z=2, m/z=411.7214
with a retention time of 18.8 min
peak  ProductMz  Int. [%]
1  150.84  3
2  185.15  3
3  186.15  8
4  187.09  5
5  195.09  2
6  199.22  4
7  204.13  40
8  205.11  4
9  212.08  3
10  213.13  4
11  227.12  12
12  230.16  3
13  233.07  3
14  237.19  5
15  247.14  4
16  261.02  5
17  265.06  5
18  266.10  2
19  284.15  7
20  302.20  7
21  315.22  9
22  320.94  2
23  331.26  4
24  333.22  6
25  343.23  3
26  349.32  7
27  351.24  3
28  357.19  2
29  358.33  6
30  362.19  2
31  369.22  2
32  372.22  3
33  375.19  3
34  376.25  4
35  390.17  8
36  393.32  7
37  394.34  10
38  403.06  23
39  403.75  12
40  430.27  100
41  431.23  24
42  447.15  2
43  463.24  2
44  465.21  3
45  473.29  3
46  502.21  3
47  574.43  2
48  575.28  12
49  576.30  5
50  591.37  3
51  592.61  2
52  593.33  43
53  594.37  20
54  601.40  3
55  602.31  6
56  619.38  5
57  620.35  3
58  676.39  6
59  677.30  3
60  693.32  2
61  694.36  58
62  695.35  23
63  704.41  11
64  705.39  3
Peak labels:
y4+ 430.27
y6+ 694.36
y5+ 593.33
y2+ 204.13
y4+ 13C 431.23
y6+ 13C 695.35
parent-H2O++ 403.06
y5+ 13C 594.37
y5-H2O+ 575.28
y3-H2O+ 315.22
y2-H2O+ 186.15
b3+ 393.32
y3+ 333.22
b5-NH3+ 602.31
b5+ 619.38
b3-NH3+ 376.25
b2-NH3+ 213.13
b4-NH3+ 473.29
b3-H2O+ 375.19
b5-H2O+ 601.40
b2+ 230.16
b2-H2O+ 212.08
b5+ 13C 620.35
Candidate peptides: {"KTYPEGK": "99%"}
Formula: C37H59N9O12
Calculated monoisotopic mass: 821.4283 Da
Explained intensity: 69%
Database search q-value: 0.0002
Observed mass: 821.428 Da

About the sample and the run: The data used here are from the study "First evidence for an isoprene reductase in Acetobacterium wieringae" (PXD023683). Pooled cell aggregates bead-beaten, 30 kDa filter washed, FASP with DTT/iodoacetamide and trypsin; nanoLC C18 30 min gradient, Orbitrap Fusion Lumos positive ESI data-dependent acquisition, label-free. enzyme=trypsin. Measured on Orbitrap Fusion Lumos (HCD). Fragment tolerance: 0.5 m/z.